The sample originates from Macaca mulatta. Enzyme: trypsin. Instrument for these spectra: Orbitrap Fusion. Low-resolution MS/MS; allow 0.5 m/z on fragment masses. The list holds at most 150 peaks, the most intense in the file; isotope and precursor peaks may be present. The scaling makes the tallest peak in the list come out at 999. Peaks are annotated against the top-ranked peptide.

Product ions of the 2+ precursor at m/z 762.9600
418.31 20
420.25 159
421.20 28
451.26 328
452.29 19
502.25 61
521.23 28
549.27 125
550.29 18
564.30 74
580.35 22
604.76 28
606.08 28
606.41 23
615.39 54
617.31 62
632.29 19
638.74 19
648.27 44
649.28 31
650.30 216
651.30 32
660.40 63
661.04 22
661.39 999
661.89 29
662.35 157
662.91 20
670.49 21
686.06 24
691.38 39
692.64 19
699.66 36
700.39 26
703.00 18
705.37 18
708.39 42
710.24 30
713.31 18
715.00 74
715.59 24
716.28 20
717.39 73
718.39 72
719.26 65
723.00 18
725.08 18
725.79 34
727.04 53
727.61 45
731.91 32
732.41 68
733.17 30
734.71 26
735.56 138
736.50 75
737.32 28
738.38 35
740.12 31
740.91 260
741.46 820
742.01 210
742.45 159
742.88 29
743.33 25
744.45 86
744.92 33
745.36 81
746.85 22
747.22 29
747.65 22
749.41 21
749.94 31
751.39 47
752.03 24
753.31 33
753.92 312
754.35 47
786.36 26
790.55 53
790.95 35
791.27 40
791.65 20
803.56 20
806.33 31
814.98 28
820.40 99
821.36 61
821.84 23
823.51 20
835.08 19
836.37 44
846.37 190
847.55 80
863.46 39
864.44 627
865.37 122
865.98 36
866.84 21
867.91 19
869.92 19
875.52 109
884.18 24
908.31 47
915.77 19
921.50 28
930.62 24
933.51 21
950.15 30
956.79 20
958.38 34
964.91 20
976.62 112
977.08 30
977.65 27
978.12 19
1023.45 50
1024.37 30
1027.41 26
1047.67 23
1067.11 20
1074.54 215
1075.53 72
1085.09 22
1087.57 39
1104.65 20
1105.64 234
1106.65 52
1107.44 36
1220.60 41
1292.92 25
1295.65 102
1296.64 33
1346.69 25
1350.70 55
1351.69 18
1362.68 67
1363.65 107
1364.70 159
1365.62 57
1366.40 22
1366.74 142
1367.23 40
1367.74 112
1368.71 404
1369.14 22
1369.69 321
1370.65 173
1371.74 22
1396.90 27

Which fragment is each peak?
mz,ion
451.26,y1 +K(+304.21)
564.30,y2 +I
661.39,y3 +P
875.52,y5 +LT
976.62,y6 +T
1105.64,y7 +E
420.25,b1 +(+304.21)-D
549.27,b2 +E
650.30,b3 +T
864.44,b5 +LT
1074.54,b7 +PI
744.45,y4-H2O
632.29,b3-H2O
846.37,b5-H2O
521.23,a2
753.92,prec-H2O++
421.20,b1 iso1
452.29,y1 iso1
550.29,b2 iso1
651.30,b3 iso1
847.55,b5-H2O iso1
865.37,b5 iso1
1075.53,b7 iso1
1106.65,y7 iso1

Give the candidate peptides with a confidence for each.
#1 (+304.21)-DETLTPIK(+304.21) (98%)